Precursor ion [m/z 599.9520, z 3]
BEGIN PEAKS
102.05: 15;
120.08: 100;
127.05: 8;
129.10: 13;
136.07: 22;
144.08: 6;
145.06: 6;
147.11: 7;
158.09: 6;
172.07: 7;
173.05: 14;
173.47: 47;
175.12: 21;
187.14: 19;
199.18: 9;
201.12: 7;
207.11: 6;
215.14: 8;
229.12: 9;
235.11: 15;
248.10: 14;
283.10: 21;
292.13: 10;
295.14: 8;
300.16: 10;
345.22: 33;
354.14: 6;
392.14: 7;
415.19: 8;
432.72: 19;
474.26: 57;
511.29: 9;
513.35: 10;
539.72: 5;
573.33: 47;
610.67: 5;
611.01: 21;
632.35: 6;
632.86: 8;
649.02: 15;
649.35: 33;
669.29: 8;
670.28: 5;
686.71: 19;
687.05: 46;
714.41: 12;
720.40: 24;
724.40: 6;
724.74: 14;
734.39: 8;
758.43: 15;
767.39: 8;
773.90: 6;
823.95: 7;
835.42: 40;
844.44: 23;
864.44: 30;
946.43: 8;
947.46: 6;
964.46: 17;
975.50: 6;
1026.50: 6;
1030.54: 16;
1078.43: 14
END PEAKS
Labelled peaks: 102.05 -> Imm-E, 120.08 -> Imm-F, 144.08 -> a1, 158.09 -> y1-NH3, 172.07 -> b1, 175.12 -> y1, 292.13 -> b5-NH3^2, 345.22 -> y3, 392.14 -> int. FED, 415.19 -> b3, 474.26 -> y4, 539.72 -> b9^2, 573.33 -> y5, 669.29 -> b6-H2O, 720.40 -> y6, 835.42 -> y7, 964.46 -> y8, 1078.43 -> b9
Suggested sequence: [+57.0215]-NKDQGSFEDFVEGLR
ID confidence: 85%
Other candidates: another sequence or form, probability 15%
Theoretical neutral mass: 1796.8329 Da | Bonds covered: 9 of 14 | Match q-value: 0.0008 | Protein match: Myosin light polypeptide 6-like isoform X2 (ROHU_011726, A0A498LIL1) | Residues: 74-88

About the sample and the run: Species sampled: Labeo rohita. The sample: material: intestine tissue; treatment: vehicle (PBS injection); time: 48 hours post infection. Proteolysis was carried out with trypsin. MS/MS on Orbitrap Fusion, fragmentation by HCD.